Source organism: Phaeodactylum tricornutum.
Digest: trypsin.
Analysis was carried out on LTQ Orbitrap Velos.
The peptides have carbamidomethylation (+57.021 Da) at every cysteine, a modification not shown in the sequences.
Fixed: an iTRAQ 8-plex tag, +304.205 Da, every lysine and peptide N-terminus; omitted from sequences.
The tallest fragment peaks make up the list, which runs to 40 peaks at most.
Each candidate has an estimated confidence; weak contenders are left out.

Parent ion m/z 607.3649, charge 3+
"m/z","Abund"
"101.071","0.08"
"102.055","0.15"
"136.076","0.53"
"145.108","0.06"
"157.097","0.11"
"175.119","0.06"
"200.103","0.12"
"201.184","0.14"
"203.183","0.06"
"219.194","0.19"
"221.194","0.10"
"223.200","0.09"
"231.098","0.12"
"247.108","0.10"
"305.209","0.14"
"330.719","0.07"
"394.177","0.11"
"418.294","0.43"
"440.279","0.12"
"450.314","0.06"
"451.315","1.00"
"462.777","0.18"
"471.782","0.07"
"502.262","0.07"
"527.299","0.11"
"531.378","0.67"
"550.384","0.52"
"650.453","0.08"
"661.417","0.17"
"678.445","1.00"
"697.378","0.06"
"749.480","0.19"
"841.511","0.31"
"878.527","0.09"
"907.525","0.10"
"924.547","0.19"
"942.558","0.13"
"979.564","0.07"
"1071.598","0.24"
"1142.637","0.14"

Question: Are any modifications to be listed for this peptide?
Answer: Nope.

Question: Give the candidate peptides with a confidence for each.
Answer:
  LLFYTEAQVK, probability 99%

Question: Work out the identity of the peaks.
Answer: 678.445 b3, 451.315 y1, 531.378 b2, 136.076 imm(Y), 550.384 y2, 418.294 b1, 841.511 b4, 1071.598 b6, 924.547 b5-H2O, 749.480 y4, 661.417 y3-NH3, 102.055 imm(E), 1142.637 b7, 305.209 intact tag, 942.558 b5, 200.103 internal AQ, 231.098 internal TE, 878.527 y5, 101.071 imm(Q), 650.453 a3, 979.564 y6